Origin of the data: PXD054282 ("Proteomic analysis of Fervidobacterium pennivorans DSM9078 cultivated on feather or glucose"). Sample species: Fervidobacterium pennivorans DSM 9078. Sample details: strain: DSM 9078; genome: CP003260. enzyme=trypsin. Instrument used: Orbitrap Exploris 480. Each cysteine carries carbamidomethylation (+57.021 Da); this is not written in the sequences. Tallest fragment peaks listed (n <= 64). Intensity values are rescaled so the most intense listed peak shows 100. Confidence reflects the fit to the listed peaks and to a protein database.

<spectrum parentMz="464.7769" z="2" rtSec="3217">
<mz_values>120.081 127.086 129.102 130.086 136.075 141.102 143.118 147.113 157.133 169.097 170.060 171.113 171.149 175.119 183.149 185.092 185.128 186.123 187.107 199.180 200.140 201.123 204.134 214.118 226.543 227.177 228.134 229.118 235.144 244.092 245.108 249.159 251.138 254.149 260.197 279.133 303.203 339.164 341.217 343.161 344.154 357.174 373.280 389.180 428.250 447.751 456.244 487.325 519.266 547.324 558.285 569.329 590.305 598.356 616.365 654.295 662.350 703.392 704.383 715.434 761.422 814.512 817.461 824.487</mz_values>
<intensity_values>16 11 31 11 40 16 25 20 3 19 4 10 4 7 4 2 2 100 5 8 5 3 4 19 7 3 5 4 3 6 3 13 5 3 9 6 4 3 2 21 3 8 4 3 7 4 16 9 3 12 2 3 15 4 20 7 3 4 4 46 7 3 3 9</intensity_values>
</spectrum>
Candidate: NVVENLIK - 99%
Chemical formula: C41H73N11O13; Calculated monoisotopic mass: 927.5389 Da; Error: +0.3 ppm; Bonds covered: 6 of 7; Protein: Methyl-accepting chemotaxis protein (Ferpe_0173, H9U9Y1); Location: 111-118; Species: Fervidobacterium pennivorans; Observed mass: 927.539 Da; Residues whose order the peaks leave open: N1-V2
Annotation:
- 129.102: y1-H2O
- 130.086: y1-NH3
- 147.113: y1
- 186.123: a2
- 214.118: b2
- 260.197: y2
- 339.164: int(ENL-H2O)
- 341.217: int(NLI)
- 343.161: int(VEN)
- 357.174: int(ENL)
- 373.280: y3
- 456.244: int(VENL)
- 487.325: y4
- 598.356: y5-H2O
- 616.365: y5
- 715.434: y6